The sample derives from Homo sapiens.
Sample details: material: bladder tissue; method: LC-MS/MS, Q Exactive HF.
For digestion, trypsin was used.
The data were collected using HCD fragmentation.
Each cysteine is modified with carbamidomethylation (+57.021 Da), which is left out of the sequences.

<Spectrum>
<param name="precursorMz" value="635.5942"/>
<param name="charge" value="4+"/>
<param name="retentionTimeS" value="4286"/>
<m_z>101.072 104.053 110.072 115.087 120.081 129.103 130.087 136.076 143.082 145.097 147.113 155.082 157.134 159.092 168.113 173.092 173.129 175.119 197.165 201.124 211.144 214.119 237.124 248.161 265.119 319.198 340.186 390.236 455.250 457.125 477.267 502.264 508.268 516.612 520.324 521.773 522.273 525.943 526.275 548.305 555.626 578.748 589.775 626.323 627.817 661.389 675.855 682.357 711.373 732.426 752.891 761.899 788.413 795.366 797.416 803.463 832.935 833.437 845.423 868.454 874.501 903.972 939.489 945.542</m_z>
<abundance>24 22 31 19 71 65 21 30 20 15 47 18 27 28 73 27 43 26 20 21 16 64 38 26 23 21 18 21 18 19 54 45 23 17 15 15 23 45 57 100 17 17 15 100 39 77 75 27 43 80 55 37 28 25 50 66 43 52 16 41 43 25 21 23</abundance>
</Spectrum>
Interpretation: KKVEHEISEGNVATAAAAALASAATK with an M+1 precursor
Match confidence: 90%
Formula: C108H184N32O38 | Explained intensity: 65% | Neutral mass: 2538.348 Da (M+1 peak)
Peak identities:
y1 147.113
y2 248.161
y3 319.198
y4 390.236
y5 477.267
y6 548.305
y7 661.389
y8 732.426
y9 803.463
y10 874.501
y11 945.542
b2++ 129.103
b11++ 626.323
b12++ 675.855
b13++ 711.373
b14++ 761.899
b14+++ 508.268
b15++ 797.416
b16++ 832.935
b16+++ 555.626
b17++ 868.454
b18++ 903.972
b19++ 939.489
y1-NH3 130.087
b14-H2O++ 752.891
b15-H2O++ 788.413
AA-CO internal 115.087
AA internal 143.082
AT-CO internal 145.097
AT-H2O internal 155.082
AT internal 173.092
IS-CO internal 173.129
IS internal 201.124
NV internal 214.119
Imm-H 110.072
b16++ isotope 833.437